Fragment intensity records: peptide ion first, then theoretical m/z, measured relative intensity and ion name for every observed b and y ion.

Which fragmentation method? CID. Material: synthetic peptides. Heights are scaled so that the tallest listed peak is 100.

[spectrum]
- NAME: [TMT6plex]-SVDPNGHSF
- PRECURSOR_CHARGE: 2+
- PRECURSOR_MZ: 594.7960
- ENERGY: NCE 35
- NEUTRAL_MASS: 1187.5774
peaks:
253.1183 ... 2 y2
390.1772 ... 5 y3
416.2707 ... 2 b2
447.1987 ... 5 y4
468.7405 ... 42 b7^2
512.2565 ... 50 b8^2
531.2976 ... 100 b3
561.2416 ... 5 y5
658.2944 ... 54 y6
742.3933 ... 6 b5
799.4147 ... 18 b6
936.4736 ... 3 b7

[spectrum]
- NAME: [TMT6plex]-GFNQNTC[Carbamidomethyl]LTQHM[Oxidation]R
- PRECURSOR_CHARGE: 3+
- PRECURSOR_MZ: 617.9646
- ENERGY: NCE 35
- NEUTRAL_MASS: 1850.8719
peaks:
230.1103 ... 7 y3^2
287.1917 ... 10 b1
322.1544 ... 23 y2
344.6634 ... 13 y5^2
401.2054 ... 10 y6^2
434.2601 ... 40 b2
459.2133 ... 47 y3
481.2208 ... 20 y7^2
531.7446 ... 13 y8^2
548.3030 ... 63 b3
587.2719 ... 37 y4
588.7661 ... 13 y9^2
652.7953 ... 3 y10^2
676.3616 ... 80 b4
688.3195 ... 100 y5
765.8697 ... 23 b11^2
783.3510 ... 7 y12^2
790.4045 ... 67 b5
801.4036 ... 60 y6
839.3874 ... 33 b12^2
891.4522 ... 40 b6
961.4342 ... 53 y7
1051.4828 ... 27 b7
1062.4819 ... 17 y8
1164.5669 ... 13 b8
1176.5248 ... 3 y9
1265.6146 ... 7 b9
1393.6732 ... 7 b10

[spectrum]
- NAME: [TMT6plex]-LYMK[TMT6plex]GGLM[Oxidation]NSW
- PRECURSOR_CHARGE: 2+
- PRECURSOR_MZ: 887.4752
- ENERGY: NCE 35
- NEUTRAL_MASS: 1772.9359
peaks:
343.2543 ... 11 b1
406.1721 ... 1 y3
506.3176 ... 9 b2
526.3224 ... 4 b5^2
553.2075 ... 3 y4
554.8331 ... 5 b6^2
569.2999 ... 3 y8^2
611.3751 ... 22 b7^2
634.8201 ... 2 y9^2
637.3581 ... 11 b3
666.2916 ... 2 y5
684.8928 ... 16 b8^2
716.3517 ... 7 y10^2
723.3130 ... 3 y6
741.9143 ... 32 b9^2
780.3345 ... 7 y7
785.4303 ... 100 b10^2
994.6160 ... 17 b4
1051.6375 ... 6 b5
1108.6589 ... 5 b6
1137.5924 ... 10 y8
1221.7429 ... 9 b7
1268.6329 ... 9 y9
1368.7783 ... 5 b8
1431.6962 ... 10 y10

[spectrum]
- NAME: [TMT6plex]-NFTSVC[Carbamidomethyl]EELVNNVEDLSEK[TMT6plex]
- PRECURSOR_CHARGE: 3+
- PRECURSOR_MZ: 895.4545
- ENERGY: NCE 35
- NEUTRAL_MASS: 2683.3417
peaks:
344.2131 ... 6 b1
376.2757 ... 40 y1
410.7343 ... 2 y5^2
475.2556 ... 2 y6^2
491.2816 ... 6 b2
505.3183 ... 40 y2
524.7898 ... 2 y7^2
581.8113 ... 4 y8^2
592.3292 ... 77 b3
638.8328 ... 9 y9^2
679.3613 ... 6 b4
688.3669 ... 9 y10^2
705.4344 ... 28 y4
744.9090 ... 11 y11^2
778.4297 ... 51 b5
809.4303 ... 11 y12^2
820.4614 ... 32 y5
873.9516 ... 100 y13^2
938.4603 ... 11 b6
949.5040 ... 68 y6
953.9669 ... 4 y14^2
1003.5011 ... 4 y15^2
1048.5724 ... 28 y7
1067.5029 ... 9 b7
1097.5410 ... 6 y17^2
1162.6154 ... 13 y8
1171.0752 ... 11 y18^2
1196.5455 ... 23 b8
1276.6582 ... 17 y9
1309.6295 ... 15 b9
1375.7267 ... 6 y10
1408.6980 ... 38 b10
1522.7410 ... 6 b11
1636.7838 ... 2 b12

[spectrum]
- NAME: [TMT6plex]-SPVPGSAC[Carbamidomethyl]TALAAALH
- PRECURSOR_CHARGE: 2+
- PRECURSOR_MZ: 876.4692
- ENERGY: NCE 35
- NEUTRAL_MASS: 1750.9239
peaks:
269.1608 ... 9 y2
317.2022 ... 7 b1
340.1979 ... 5 y3
384.2242 ... 5 y8^2
411.2350 ... 7 y4
414.2550 ... 26 b2
464.2395 ... 2 y9^2
482.2722 ... 7 y5
513.3234 ... 100 b3
571.7848 ... 15 y12^2
595.3562 ... 4 y6
610.3762 ... 1 b4
620.3112 ... 12 y13^2
666.3933 ... 8 y7
667.3976 ... 10 b5
718.3718 ... 5 y15^2
754.4297 ... 14 b6
767.4410 ... 5 y8
825.4668 ... 30 b7
927.4717 ... 4 y9
985.4974 ... 6 b8
998.5088 ... 6 y10
1085.5408 ... 5 y11
1086.5452 ... 11 b9
1142.5623 ... 1 y12
1157.5823 ... 15 b10
1239.6150 ... 29 y13
1270.6663 ... 12 b11
1341.7034 ... 18 b12
1412.7405 ... 16 b13
1435.7362 ... 14 y15
1483.7776 ... 36 b14
1596.8617 ... 79 b15

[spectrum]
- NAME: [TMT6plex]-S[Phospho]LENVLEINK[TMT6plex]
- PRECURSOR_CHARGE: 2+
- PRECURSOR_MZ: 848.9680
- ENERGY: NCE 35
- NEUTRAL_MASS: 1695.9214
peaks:
376.2757 ... 40 y1
397.1686 ... 16 b1
472.8026 ... 4 y6^2
490.3187 ... 68 y2
529.8240 ... 2 y7^2
603.4027 ... 100 y3
639.2952 ... 35 b3
732.4453 ... 70 y4
753.3381 ... 37 b4
852.4066 ... 4 b5
944.5978 ... 32 y6
965.4906 ... 38 b6
1058.6407 ... 65 y7
1094.5332 ... 34 b7
1187.6833 ... 29 y8
1207.6173 ... 34 b8
1300.7673 ... 37 y9
1321.6602 ... 16 b9

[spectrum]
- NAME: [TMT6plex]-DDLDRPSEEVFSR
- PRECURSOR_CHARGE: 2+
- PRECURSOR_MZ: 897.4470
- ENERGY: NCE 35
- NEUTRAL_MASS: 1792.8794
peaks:
345.1971 ... 23 b1
460.2241 ... 12 b2
471.2481 ... 2 b6^2
475.7325 ... 3 y8^2
508.2878 ... 12 y4
553.7831 ... 14 y9^2
573.3082 ... 5 b3
579.2855 ... 2 b8^2
611.2966 ... 3 y10^2
637.3304 ... 23 y5
643.8068 ... 5 b9^2
667.8386 ... 38 y11^2
688.3351 ... 56 b4
693.3409 ... 6 b10^2
725.3521 ... 100 y12^2
766.3730 ... 16 y6
810.3912 ... 23 b12^2
844.4362 ... 58 b5
853.4050 ... 47 y7
950.4578 ... 33 y8
1028.5210 ... 3 b7
1106.5588 ... 31 y9
1157.5636 ... 8 b8
1221.5858 ... 3 y10
1286.6062 ... 8 b9
1334.6699 ... 6 y11
1385.6746 ... 2 b10
1449.6969 ... 12 y12
1532.7430 ... 2 b11
1619.7750 ... 8 b12

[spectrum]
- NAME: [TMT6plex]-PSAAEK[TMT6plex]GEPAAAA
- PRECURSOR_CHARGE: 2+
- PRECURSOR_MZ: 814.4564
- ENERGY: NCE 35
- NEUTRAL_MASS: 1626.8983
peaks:
400.2191 ... 5 y5
472.2741 ... 1 y8^2
485.2921 ... 8 b3
521.8185 ... 5 b6^2
529.2617 ... 2 y6
536.7955 ... 1 y9^2
550.3292 ... 14 b7^2
556.3292 ... 9 b4
572.3140 ... 4 y10^2
586.2831 ... 27 y7
614.8505 ... 77 b8^2
663.3769 ... 14 b9^2
685.3718 ... 26 b5
698.8954 ... 91 b10^2
734.4140 ... 100 b11^2
769.9326 ... 74 b12^2
943.5410 ... 9 y8
1042.6298 ... 5 b6
1072.5836 ... 7 y9
1099.6511 ... 6 b7
1143.6207 ... 9 y10
1214.6578 ... 4 y11
1228.6937 ... 19 b8

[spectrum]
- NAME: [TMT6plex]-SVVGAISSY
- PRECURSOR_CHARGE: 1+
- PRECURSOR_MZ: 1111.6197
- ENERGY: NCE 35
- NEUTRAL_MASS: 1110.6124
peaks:
317.2022 ... 3 b1
416.2707 ... 21 b2
515.3391 ... 30 b3
572.3605 ... 36 b4
643.3976 ... 96 b5
696.3563 ... 2 y7
756.4817 ... 100 b6
795.4247 ... 1 y8
843.5137 ... 49 b7
930.5458 ... 23 b8

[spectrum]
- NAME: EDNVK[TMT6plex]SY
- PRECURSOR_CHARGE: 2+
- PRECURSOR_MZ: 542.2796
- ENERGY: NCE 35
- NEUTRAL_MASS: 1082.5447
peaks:
182.0812 ... 9 y1
245.0768 ... 3 b2
269.1132 ... 20 y2
359.1198 ... 8 b3
363.2234 ... 1 y4^2
408.2267 ... 11 b5^2
420.2448 ... 8 y5^2
451.7427 ... 100 b6^2
458.1881 ... 13 b4
477.7583 ... 7 y6^2
626.3711 ... 34 y3
725.4395 ... 6 y4
815.4460 ... 14 b5
839.4824 ... 3 y5
902.4781 ... 3 b6

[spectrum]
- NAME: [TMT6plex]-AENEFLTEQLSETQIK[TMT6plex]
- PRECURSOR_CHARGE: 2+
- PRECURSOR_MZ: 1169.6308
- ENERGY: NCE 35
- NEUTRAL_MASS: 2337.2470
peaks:
376.2757 ... 29 y1
430.2499 ... 11 b2
489.3598 ... 22 y2
544.2928 ... 18 b3
617.4184 ... 14 y3
673.3354 ... 61 b4
703.3904 ... 5 y10^2
718.4661 ... 44 y4
820.4039 ... 78 b5
847.5087 ... 20 y5
933.4879 ... 86 b6
934.5406 ... 100 y6
1034.5356 ... 39 b7
1047.6248 ... 41 y7
1175.6833 ... 26 y8
1291.6367 ... 55 b9
1304.7260 ... 40 y9
1404.7208 ... 47 b10
1405.7736 ... 93 y10
1491.7528 ... 12 b11
1518.8577 ... 37 y11
1620.7954 ... 19 b12
1665.9260 ... 29 y12
1721.8431 ... 9 b13
1794.9686 ... 5 y13
1849.9017 ... 15 b14
1909.0116 ... 12 y14
1962.9857 ... 19 b15

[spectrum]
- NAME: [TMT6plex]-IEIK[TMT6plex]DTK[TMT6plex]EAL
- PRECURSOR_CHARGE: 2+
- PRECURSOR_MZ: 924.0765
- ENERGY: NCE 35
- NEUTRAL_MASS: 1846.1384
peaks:
343.2543 ... 6 b1
472.2969 ... 18 b2
529.3365 ... 11 b5^2
585.3809 ... 6 b3
631.8896 ... 3 y7^2
688.4317 ... 19 y8^2
689.4395 ... 7 y4
752.9530 ... 15 y9^2
758.4893 ... 25 b7^2
790.4872 ... 91 y5
823.0106 ... 74 b8^2
858.5292 ... 73 b9^2
905.5141 ... 16 y6
942.6389 ... 11 b4
1057.6658 ... 100 b5
1158.7135 ... 3 b6
1262.7720 ... 14 y7
1375.8561 ... 12 y8
1504.8987 ... 13 y9

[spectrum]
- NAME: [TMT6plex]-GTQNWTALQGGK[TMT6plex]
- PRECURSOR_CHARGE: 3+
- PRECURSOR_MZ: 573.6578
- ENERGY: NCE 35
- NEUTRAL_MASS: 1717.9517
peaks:
309.6923 ... 9 y4^2
366.2343 ... 7 y5^2
376.2757 ... 13 y1
401.7528 ... 3 y6^2
433.2972 ... 36 y2
452.2767 ... 4 y7^2
490.3187 ... 100 y3
516.2979 ... 2 b3
545.3163 ... 5 y8^2
602.3378 ... 2 y9^2
618.3773 ... 31 y4
630.3409 ... 4 b4
731.4613 ... 5 y5
802.4984 ... 3 y6
816.4202 ... 7 b5
903.5461 ... 1 y7
917.4678 ... 7 b6
988.5049 ... 24 b7
1101.5890 ... 5 b8

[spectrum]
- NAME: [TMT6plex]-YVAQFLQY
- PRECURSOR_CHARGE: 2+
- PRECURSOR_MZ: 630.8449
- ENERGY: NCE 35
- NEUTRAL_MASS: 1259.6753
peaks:
310.1397 ... 31 y2
423.2238 ... 7 y3
492.3019 ... 7 b2
563.3391 ... 10 b3
570.2922 ... 14 y4
691.3976 ... 62 b4
698.3508 ... 3 y5
838.4661 ... 100 b5
951.5501 ... 76 b6
1079.6086 ... 7 b7